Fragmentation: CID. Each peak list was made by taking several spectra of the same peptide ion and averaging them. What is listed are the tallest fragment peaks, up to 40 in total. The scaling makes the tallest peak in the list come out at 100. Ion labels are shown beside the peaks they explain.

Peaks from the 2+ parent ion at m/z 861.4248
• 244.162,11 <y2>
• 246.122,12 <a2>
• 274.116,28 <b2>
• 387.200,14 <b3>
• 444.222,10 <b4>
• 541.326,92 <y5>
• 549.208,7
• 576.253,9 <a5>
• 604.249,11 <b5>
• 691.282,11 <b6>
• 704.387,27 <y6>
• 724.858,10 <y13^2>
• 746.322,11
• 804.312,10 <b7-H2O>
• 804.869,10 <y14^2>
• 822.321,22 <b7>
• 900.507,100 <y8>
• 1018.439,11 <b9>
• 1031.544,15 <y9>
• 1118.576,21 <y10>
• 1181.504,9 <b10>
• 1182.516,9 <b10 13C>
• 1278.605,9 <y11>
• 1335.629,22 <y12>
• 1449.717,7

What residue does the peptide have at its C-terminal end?
Residue: lysine (K).

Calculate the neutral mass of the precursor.
It is 1720.835 Da, since (m/z − 1.00728) × 2 gives that value.

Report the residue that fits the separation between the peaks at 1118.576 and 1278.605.
The separation is 160.029, consistent with cysteine (C) with carbamidomethylation at residue mass 160.031.

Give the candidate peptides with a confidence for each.
LC[+57.0215]IGC[+57.0215]SMPVYPSLPK
Assignment confidence: confident, 99%
Competing matches: none close

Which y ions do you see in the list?
y2, y5, y6, y8, y9, y10, y11, y12, y13 and y14.

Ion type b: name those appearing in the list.
b2, b3, b4, b5, b6, b7, b9 and b10.

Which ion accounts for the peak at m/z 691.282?
At m/z 691.282: b6, corresponding to the first 6 residues (LCIGCS), charge 1+.